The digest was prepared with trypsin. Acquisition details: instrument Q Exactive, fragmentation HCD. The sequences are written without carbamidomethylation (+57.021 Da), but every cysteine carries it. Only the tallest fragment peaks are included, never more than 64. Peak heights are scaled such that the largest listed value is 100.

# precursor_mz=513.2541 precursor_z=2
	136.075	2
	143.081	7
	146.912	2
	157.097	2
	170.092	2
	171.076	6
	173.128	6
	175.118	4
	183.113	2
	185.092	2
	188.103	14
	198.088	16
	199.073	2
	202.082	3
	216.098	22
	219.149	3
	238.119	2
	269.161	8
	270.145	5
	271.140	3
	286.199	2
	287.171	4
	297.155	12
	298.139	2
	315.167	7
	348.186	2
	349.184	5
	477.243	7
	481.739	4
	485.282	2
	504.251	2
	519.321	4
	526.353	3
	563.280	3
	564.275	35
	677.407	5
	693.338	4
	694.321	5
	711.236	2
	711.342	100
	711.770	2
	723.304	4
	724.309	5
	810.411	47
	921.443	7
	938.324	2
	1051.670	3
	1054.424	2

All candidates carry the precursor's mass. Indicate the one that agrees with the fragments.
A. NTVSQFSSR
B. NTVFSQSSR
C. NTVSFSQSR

Option B.

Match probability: 99%
Peak labels: 175.12 is y1 | 188.10 is a2 | 198.09 is b2-H2O | 199.07 is b2-NH3 | 216.10 is b2 | 287.17 is a3 | 297.16 is b3-H2O | 298.14 is b3-NH3 | 315.17 is b3 | 349.18 is y3 | 477.24 is y4 | 504.25 is parent-H2O++ | 564.28 is y5 | 693.34 is y6-H2O | 694.32 is y6-NH3 | 711.34 is y6 | 810.41 is y7